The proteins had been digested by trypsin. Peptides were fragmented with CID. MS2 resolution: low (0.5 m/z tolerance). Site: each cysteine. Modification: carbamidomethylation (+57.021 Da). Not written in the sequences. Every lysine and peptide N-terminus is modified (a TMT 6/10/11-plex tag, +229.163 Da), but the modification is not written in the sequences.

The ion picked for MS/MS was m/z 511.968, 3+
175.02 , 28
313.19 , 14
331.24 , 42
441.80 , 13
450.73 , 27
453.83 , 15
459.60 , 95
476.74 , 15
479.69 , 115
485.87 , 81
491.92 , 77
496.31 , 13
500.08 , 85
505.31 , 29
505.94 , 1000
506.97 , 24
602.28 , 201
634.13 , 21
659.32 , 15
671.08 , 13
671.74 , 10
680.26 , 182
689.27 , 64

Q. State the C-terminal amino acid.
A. Arginine (R).

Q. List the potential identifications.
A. FQEKPDRR
Match probability: 98%

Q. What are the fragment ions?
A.
ion	m/z
y1 +R	175.02
y2 +R	331.24
y5(2+) +KPD	450.73
b2 +FQ	505.31
b3 +E	634.13
b6(2+) +KPD	602.28
b7(2+) +R	680.26
precursor-18(3+)	505.94